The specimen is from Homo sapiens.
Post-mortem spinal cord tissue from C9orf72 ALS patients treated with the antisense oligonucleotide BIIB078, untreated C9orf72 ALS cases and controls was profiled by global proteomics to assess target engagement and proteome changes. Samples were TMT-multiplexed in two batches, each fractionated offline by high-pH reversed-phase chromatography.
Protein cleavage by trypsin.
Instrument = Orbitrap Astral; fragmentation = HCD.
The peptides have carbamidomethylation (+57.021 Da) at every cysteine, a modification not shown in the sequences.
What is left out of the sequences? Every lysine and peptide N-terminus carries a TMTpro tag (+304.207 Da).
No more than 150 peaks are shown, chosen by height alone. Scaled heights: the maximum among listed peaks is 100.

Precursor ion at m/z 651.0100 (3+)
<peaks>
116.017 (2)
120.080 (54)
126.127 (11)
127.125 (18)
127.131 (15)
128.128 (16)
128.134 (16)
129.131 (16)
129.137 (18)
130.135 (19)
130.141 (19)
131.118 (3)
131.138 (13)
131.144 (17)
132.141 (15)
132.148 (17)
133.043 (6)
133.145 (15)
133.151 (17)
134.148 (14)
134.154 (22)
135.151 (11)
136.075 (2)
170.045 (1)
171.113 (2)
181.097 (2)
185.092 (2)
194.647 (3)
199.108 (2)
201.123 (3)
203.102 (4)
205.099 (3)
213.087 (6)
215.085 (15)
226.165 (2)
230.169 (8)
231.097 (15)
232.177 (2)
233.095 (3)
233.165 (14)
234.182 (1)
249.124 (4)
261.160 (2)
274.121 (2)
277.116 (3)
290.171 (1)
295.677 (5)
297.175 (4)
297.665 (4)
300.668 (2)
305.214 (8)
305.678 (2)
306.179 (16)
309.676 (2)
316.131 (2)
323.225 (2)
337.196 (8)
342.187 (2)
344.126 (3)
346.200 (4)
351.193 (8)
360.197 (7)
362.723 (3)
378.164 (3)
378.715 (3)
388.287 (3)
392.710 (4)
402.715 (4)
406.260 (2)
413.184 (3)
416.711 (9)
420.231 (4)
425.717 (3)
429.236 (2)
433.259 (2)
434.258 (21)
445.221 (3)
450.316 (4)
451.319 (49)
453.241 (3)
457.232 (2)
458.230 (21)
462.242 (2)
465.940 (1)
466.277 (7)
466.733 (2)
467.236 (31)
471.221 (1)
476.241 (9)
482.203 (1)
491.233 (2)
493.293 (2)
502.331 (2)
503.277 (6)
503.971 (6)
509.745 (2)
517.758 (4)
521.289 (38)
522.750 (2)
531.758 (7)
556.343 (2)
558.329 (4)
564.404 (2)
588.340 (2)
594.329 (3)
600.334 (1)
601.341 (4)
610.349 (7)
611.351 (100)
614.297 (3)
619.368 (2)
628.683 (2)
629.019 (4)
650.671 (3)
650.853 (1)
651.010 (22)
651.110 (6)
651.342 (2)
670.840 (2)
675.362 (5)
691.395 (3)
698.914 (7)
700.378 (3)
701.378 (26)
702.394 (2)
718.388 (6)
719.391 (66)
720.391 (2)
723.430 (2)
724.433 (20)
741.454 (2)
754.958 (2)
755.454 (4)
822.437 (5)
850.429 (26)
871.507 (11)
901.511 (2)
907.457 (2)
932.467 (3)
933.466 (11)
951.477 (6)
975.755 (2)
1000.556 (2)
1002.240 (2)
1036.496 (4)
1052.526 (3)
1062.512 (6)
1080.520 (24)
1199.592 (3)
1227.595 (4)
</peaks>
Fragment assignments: immonium F 120.08 | reporter ion 126.13 | reporter ion 127.13 | reporter ion 127.13 | reporter ion 128.13 | reporter ion 128.13 | reporter ion 129.13 | reporter ion 129.14 | reporter ion 130.14 | reporter ion 130.14 | reporter ion 131.14 | reporter ion 131.14 | reporter ion 132.14 | reporter ion 132.15 | immonium C(cam) 133.04 | reporter ion 133.15 | reporter ion 133.15 | reporter ion 134.15 | reporter ion 134.15 | reporter ion 135.15 | internal PT-28 171.11 | internal PT-18 181.10 | internal SP 185.09 | internal PT 199.11 | internal TE-28 203.10 | internal TM-28 205.10 | internal TE-18 213.09 | internal TM-18 215.09 | y1^2+ 226.17 | internal TE 231.10 | internal TM 233.10 | internal FL-28 233.17 | internal EF-28 249.12 | internal FL 261.16 | internal LC 274.12 | internal EF 277.12 | y2-17^2+ 297.67 | cleaved tag 305.21 | y2^2+ 306.18 | y3^2+ 362.72 | internal TEF 378.16 | a1 406.26 | b1 434.26 | y1 451.32 | a2 493.29 | b2-18 503.28 | b2 521.29 | y2-17 594.33 | b3-18 600.33 | y2 611.35 | parent^3+ 651.01 | parent^3+ iso1 651.34 | a4 691.40 | b4-18 701.38 | b4 719.39 | b4 iso1 720.39 | y3 724.43 | a5 822.44 | b5 850.43 | y4 871.51 | b6-18 933.47 | b6 951.48 | y5 1000.56 | a7 1052.53 | b7-18 1062.51 | b7 1080.52 | a8 1199.59 | b8 1227.60
Best match: ESPTMTEFLCK
Match confidence: 0.99
Runners-up: -
Elemental formula: C73[13C]14H141N15[15N]4O26S2
Matched intensity: 74%
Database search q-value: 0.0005